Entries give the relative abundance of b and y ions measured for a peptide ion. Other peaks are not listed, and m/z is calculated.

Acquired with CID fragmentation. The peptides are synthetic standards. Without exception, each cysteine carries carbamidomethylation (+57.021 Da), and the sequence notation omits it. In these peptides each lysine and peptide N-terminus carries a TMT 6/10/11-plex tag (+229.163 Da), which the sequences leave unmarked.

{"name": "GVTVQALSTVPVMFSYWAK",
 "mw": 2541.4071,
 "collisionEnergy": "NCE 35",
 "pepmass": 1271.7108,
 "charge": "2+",
 "ions": [[376.276, 400, "y1"], [386.260, 200, "b2"], [447.313, 400, "y2"], [487.308, 500, "b3"], [586.376, 800, "b4"], [633.392, 700, "y3"], [714.435, 1700, "b5"], [785.472, 2100, "b6"], [796.456, 400, "y4"], [883.488, 800, "y5"], [898.556, 2600, "b7"], [914.997, 200, "y14^2+"], [985.588, 1600, "b8"], [1030.556, 700, "y6"], [1086.636, 1000, "b9"], [1161.596, 800, "y7"], [1185.704, 2200, "b10"], [1357.718, 10000, "y9"], [1381.825, 300, "b12"], [1456.786, 1600, "y10"], [1512.866, 300, "b13"], [1557.834, 1200, "y11"], [1644.866, 2700, "y12"], [1659.934, 200, "b14"], [1746.966, 100, "b15"], [1757.950, 1100, "y13"], [1828.987, 900, "y14"], [1957.046, 800, "y15"]]}

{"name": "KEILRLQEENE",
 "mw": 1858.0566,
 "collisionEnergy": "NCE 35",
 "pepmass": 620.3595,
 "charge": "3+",
 "ions": [[262.103, 500, "y2"], [294.218, 500, "b1^2+"], [358.739, 4502, "b2^2+"], [415.281, 2001, "b3^2+"], [471.823, 1500, "b4^2+"], [520.189, 500, "y4"], [549.874, 2001, "b5^2+"], [606.416, 2500, "b6^2+"], [648.247, 500, "y5"], [670.445, 3001, "b7^2+"], [734.966, 4002, "b8^2+"], [799.488, 10000, "b9^2+"], [829.555, 500, "b3"], [856.509, 8504, "b10^2+"], [1030.516, 500, "y8"], [1143.600, 1000, "y9"]]}

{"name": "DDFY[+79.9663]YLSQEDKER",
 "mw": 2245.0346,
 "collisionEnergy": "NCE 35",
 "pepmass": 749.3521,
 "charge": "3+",
 "ions": [[304.162, 300, "y2"], [331.213, 7900, "y3^2+"], [345.197, 3301, "b1"], [388.727, 2200, "y4^2+"], [453.248, 1000, "y5^2+"], [460.224, 6299, "b2"], [517.277, 1700, "y6^2+"], [560.793, 5200, "y7^2+"], [607.292, 1500, "b3"], [617.335, 900, "y8^2+"], [661.419, 1400, "y3"], [698.867, 1200, "y9^2+"], [776.446, 800, "y4"], [820.382, 400, "y10^2+"], [850.322, 1801, "b4"], [893.916, 8701, "y11^2+"], [905.489, 600, "y5"], [951.430, 6099, "y12^2+"], [971.947, 1400, "b11^2+"], [1013.385, 2800, "b5"], [1033.548, 400, "y6"], [1036.469, 10000, "b12^2+"], [1120.580, 700, "y7"], [1126.470, 2700, "b6"], [1213.502, 300, "b7"], [1233.664, 200, "y8"], [1341.560, 1000, "b8"], [1470.603, 600, "b9"], [1585.630, 1899, "b10"]]}

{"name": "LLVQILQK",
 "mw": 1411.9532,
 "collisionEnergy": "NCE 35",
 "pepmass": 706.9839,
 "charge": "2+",
 "ions": [[343.254, 6201, "b1"], [376.276, 4800, "y1"], [456.338, 9302, "b2"], [504.334, 5601, "y2"], [555.407, 8901, "b3"], [617.418, 9199, "y3"], [683.465, 9102, "b4"], [730.502, 5098, "y4"], [796.549, 7202, "b5"], [858.561, 10000, "y5"], [909.633, 4700, "b6"], [957.629, 8301, "y6"], [1037.692, 2700, "b7"], [1070.714, 7100, "y7"]]}

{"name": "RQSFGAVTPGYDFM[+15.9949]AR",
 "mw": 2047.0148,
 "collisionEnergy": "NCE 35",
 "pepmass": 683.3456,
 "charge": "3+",
 "ions": [[403.230, 500, "b5^2+"], [438.748, 2500, "b6^2+"], [486.716, 3999, "y8^2+"], [488.282, 3501, "b7^2+"], [537.240, 1000, "y9^2+"], [538.806, 10000, "b8^2+"], [540.260, 3999, "y4"], [587.333, 500, "b9^2+"], [615.843, 1500, "b10^2+"], [655.287, 1500, "y5"], [754.888, 7500, "b12^2+"], [818.350, 1000, "y6"], [875.372, 1500, "y7"], [876.489, 2000, "b6"], [937.459, 500, "b15^2+"], [972.424, 5498, "y8"], [975.557, 1500, "b7"], [1073.472, 1000, "y9"], [1076.605, 2000, "b8"]]}

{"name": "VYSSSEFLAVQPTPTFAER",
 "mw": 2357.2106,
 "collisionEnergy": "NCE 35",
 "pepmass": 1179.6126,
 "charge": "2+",
 "ions": [[375.199, 200, "y3"], [492.302, 1000, "b2"], [522.267, 300, "y4"], [579.334, 1300, "b3"], [623.315, 100, "y5"], [665.362, 200, "y12^2+"], [666.366, 900, "b4"], [720.367, 2200, "y6"], [753.398, 1100, "b5"], [803.417, 100, "y14^2+"], [821.415, 300, "y7"], [882.441, 3899, "b6"], [918.468, 10000, "y8"], [1015.497, 100, "y18^2+"], [1029.509, 7798, "b7"], [1046.526, 6001, "y9"], [1142.593, 5898, "b8"], [1145.595, 3601, "y10"], [1213.630, 6299, "b9"], [1216.632, 4500, "y11"], [1312.699, 7900, "b10"], [1329.716, 3000, "y12"], [1440.757, 6499, "b11"], [1476.785, 2800, "y13"], [1537.810, 100, "b12"], [1605.827, 800, "y14"], [1638.858, 1200, "b13"], [1692.859, 1200, "y15"], [1735.910, 200, "b14"], [1779.891, 1200, "y16"], [1866.923, 1600, "y17"], [1984.026, 200, "b16"]]}

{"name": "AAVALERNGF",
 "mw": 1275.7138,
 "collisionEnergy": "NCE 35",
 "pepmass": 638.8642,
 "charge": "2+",
 "ions": [[223.108, 300, "y2"], [301.207, 3899, "b1"], [337.151, 200, "y3"], [372.244, 6099, "b2"], [470.793, 5298, "b7^2+"], [471.313, 10000, "b3"], [488.764, 200, "y9^2+"], [493.252, 6802, "y4"], [527.814, 4099, "b8^2+"], [542.350, 8599, "b4"], [556.325, 4399, "b9^2+"], [622.294, 1600, "y5"], [655.434, 5898, "b5"], [735.378, 2400, "y6"], [784.477, 8799, "b6"], [806.416, 7100, "y7"], [905.484, 4800, "y8"], [940.578, 400, "b7"], [976.521, 6099, "y9"]]}

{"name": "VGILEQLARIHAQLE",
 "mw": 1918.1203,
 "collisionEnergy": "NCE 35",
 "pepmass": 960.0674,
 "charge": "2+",
 "ions": [[329.239, 400, "b1"], [386.260, 600, "b2"], [389.203, 200, "y3"], [499.344, 1200, "b3"], [589.836, 100, "y10^2+"], [597.299, 800, "y5"], [605.379, 600, "b9^2+"], [612.428, 1000, "b4"], [661.922, 700, "b10^2+"], [710.383, 500, "y6"], [710.899, 200, "y12^2+"], [730.451, 3000, "b11^2+"], [741.471, 1500, "b5"], [765.970, 3501, "b12^2+"], [767.441, 400, "y13^2+"], [795.952, 1801, "y14^2+"], [829.999, 10000, "b13^2+"], [866.484, 900, "y7"], [869.529, 1300, "b6"], [886.541, 7500, "b14^2+"], [937.521, 2200, "y8"], [982.613, 700, "b7"], [1050.605, 700, "y9"], [1053.651, 600, "b8"], [1178.664, 1100, "y10"], [1209.752, 1200, "b9"], [1307.707, 1000, "y11"], [1322.836, 1300, "b10"], [1420.791, 1100, "y12"], [1459.895, 500, "b11"], [1530.932, 300, "b12"], [1533.875, 200, "y13"], [1590.896, 1400, "y14"]]}

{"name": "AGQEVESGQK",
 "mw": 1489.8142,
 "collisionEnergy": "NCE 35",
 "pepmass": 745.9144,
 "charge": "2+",
 "ions": [[301.207, 3000, "b1"], [358.229, 1714, "b2"], [376.276, 2715, "y1"], [389.219, 571, "y5^2+"], [486.287, 2715, "b3"], [503.274, 1428, "y7^2+"], [504.334, 1714, "y2"], [561.356, 2571, "y3"], [567.304, 714, "y8^2+"], [595.814, 428, "y9^2+"], [615.330, 5142, "b4"], [648.388, 7856, "y4"], [714.398, 10000, "b5"], [777.430, 3572, "y5"], [843.441, 5571, "b6"], [876.499, 4714, "y6"], [930.473, 2285, "b7"], [987.494, 2285, "b8"], [1005.541, 2571, "y7"], [1115.553, 2571, "b9"], [1133.600, 1571, "y8"], [1190.621, 3142, "y9"]]}

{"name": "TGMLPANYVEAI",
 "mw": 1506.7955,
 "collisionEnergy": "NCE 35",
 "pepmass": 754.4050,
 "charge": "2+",
 "ions": [[332.182, 690, "y3"], [431.250, 345, "y4"], [519.280, 1034, "b3"], [594.313, 345, "y5"], [632.364, 10000, "b4"], [708.356, 690, "y6"], [800.454, 1034, "b6"], [876.446, 5173, "y8"], [914.497, 2069, "b7"], [989.530, 345, "y9"], [1077.560, 3792, "b8"], [1176.628, 3104, "b9"], [1177.592, 1379, "y11"], [1305.671, 1034, "b10"]]}

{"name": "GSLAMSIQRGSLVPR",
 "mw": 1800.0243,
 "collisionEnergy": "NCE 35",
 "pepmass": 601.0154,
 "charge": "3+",
 "ions": [[175.119, 390, "y1"], [242.666, 130, "y4^2+"], [272.172, 1299, "y2"], [287.192, 130, "b1"], [371.240, 519, "y3"], [374.224, 519, "b2"], [392.743, 390, "y7^2+"], [456.772, 390, "y8^2+"], [484.324, 779, "y4"], [487.308, 1428, "b3"], [513.314, 1299, "y9^2+"], [556.830, 1299, "y10^2+"], [558.345, 3896, "b4"], [571.356, 1428, "y5"], [587.334, 3635, "b9^2+"], [615.845, 260, "b10^2+"], [622.351, 390, "y11^2+"], [628.378, 4417, "y6"], [657.869, 1169, "y12^2+"], [659.361, 3247, "b11^2+"], [689.385, 2078, "b5"], [714.411, 1039, "y13^2+"], [715.903, 9351, "b12^2+"], [757.927, 2208, "y14^2+"], [765.437, 10000, "b13^2+"], [776.417, 2856, "b6"], [784.479, 260, "y7"], [813.964, 2208, "b14^2+"], [889.501, 909, "b7"], [1017.560, 390, "b8"]]}

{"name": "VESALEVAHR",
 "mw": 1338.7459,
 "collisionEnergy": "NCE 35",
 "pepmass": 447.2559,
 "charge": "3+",
 "ions": [[156.593, 400, "y2^2+"], [175.119, 900, "y1"], [192.111, 500, "y3^2+"], [241.645, 1801, "y4^2+"], [306.167, 1200, "y5^2+"], [312.178, 2500, "y2"], [362.709, 2700, "y6^2+"], [383.215, 7798, "y3"], [398.227, 300, "y7^2+"], [458.281, 500, "b2"], [482.283, 7500, "y4"], [545.313, 1000, "b3"], [583.324, 900, "b9^2+"], [611.326, 5801, "y5"], [616.350, 10000, "b4"], [724.410, 600, "y6"], [729.434, 3999, "b5"], [858.477, 3301, "b6"], [957.545, 200, "b7"], [1028.583, 300, "b8"]]}

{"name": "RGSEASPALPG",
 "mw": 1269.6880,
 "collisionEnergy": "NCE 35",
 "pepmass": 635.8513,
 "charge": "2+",
 "ions": [[286.176, 100, "y3"], [409.222, 200, "b6^2+"], [454.266, 100, "y5"], [457.748, 200, "b7^2+"], [493.267, 2900, "b8^2+"], [541.298, 200, "y6"], [549.809, 10000, "b9^2+"], [598.335, 400, "b10^2+"], [659.367, 200, "b4"], [730.405, 100, "b5"], [817.437, 400, "b6"], [985.526, 1000, "b8"], [1098.610, 2800, "b9"]]}